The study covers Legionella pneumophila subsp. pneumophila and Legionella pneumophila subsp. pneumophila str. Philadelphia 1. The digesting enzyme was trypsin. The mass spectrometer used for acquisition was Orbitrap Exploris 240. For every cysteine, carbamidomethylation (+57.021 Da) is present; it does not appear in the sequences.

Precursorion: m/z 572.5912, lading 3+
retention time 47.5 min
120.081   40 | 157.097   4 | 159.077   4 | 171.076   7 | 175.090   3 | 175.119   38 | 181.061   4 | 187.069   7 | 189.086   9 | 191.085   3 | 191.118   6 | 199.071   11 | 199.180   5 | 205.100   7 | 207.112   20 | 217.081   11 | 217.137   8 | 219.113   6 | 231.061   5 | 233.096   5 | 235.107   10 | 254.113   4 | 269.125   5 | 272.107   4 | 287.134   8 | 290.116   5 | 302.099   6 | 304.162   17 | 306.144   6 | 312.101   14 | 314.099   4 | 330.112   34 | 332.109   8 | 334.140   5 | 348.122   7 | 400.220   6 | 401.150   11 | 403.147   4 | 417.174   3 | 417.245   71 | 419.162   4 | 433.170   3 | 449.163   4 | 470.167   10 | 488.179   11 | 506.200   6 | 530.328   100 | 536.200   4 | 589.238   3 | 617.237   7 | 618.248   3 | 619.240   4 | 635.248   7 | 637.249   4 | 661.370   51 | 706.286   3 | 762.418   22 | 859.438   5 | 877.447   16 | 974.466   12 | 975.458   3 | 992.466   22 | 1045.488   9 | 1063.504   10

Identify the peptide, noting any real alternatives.
ESMASFADDTMIIER (confidence 0.99)

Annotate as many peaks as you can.
530.33 -> y4, 417.25 -> y3, 661.37 -> y5, 120.08 -> Imm-F, 175.12 -> y1, 330.11 -> b3-H2O, 762.42 -> y6, 992.47 -> y8, 207.11 -> SF-CO internal, 304.16 -> y2, 877.45 -> y7, 974.47 -> y8-H2O, 401.15 -> b4-H2O, 488.18 -> b5-H2O, 199.07 -> b2-H2O, 217.08 -> b2, 235.11 -> SF internal, 1063.50 -> y9, 1045.49 -> y9-H2O, 189.09 -> a2, 332.11 -> DDT internal, 287.13 -> y2-NH3, 635.25 -> b6-H2O, 187.07 -> AD internal, 348.12 -> b3, 205.10 -> TM-CO internal, 306.14 -> ASF internal, 302.10 -> ADD internal, 191.12 -> FA-CO internal, 400.22 -> y3-NH3, 219.11 -> FA internal, 231.06 -> DD internal, 233.10 -> TM internal, 334.14 -> FAD internal, 859.44 -> y7-H2O, 290.12 -> SMA internal, 403.15 -> ADDT internal, 449.16 -> FADD internal, 419.16 -> b4, 272.11 -> SMA-H2O internal, 159.08 -> AS internal, 314.10 -> DDT-H2O internal, 706.29 -> b7-H2O